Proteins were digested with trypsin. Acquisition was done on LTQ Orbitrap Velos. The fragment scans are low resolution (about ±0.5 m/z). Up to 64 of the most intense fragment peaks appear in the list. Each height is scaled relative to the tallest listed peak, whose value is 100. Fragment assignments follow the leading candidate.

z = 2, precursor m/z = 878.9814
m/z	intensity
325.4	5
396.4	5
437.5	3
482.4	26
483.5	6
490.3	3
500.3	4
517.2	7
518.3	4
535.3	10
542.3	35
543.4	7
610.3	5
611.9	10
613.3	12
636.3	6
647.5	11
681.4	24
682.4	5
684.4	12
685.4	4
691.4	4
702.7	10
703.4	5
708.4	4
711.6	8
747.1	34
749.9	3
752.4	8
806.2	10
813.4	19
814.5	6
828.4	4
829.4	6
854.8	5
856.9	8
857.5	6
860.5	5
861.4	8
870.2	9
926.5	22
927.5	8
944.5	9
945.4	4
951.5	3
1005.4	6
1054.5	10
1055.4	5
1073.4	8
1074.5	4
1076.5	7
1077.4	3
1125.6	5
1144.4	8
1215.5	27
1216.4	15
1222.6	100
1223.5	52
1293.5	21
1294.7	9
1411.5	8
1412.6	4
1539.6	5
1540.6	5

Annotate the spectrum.
517.2 is b5-H2O, 535.3 is b5, 542.3 is y5, 543.4 is y5+i, 611.9 is y12^2, 613.3 is y6, 647.5 is y13^2, 684.4 is y7, 703.4 is b7, 711.6 is y14^2, 747.1 is y15^2, 806.2 is b16^2, 813.4 is y8, 828.4 is y16^2, 870.2 is p-H2O^2, 926.5 is y9, 927.5 is y9+i, 944.5 is b9, 945.4 is b9+i, 1054.5 is y10, 1073.4 is b10, 1074.5 is b10+i, 1125.6 is y11, 1144.4 is b11, 1215.5 is b12, 1216.4 is b12+i, 1222.6 is y12, 1223.5 is y12+i, 1293.5 is y13, 1411.5 is b14, 1412.6 is b14+i, 1539.6 is b15, 1540.6 is b15+i

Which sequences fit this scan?
TYAQAPAKIEAAPVQAK
Assignment confidence: 0.99

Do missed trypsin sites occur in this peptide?
The missed-cleavage count is 1, with no cut after K8.

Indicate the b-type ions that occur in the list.
b5, b7, b9, b10, b11, b12, b14, b15 and b16.

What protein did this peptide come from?
Cuticular protein (BEMITA_LOCUS7113, A0A9P0AD16), residues 62 to 78.

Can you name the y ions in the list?
y5, y6, y7, y8, y9, y10, y11, y12, y13, y14, y15 and y16.